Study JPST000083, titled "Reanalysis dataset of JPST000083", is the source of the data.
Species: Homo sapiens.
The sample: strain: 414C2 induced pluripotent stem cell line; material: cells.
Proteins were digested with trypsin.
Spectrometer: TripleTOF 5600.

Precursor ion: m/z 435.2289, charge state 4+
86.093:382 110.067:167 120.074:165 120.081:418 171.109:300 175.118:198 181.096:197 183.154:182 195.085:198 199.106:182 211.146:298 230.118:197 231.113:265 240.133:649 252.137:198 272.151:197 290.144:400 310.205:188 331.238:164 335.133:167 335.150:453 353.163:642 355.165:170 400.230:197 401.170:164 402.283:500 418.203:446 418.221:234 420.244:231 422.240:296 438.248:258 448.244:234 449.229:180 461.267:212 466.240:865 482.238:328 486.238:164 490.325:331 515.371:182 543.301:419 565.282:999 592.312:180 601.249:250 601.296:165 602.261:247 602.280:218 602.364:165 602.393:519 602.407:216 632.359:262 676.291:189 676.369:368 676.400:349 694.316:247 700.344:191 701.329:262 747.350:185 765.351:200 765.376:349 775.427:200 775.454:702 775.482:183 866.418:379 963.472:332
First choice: HGGTIPIVPTAEFQDR (prob. 0.99)
Modified residues: none
Formula: C77H120N22O24
Calculated monoisotopic mass: 1736.8846 Da
Precursor error: +1.1 ppm
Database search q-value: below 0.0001
Species: Homo sapiens
Precursor neutral mass: 1736.886 Da
Fragment matches: 86.093 -> immonium L/I, 120.081 -> immonium F, 175.118 -> y1, 195.085 -> b2, 290.144 -> y2, 335.150 -> b4-18, 353.163 -> b4, 418.203 -> y3, 438.248 -> a5, 466.240 -> b5, 482.238 -> y8(2+), 565.282 -> y4, 676.369 -> b7, 694.316 -> y5, 747.350 -> y6-18, 765.351 -> y6, 775.454 -> b8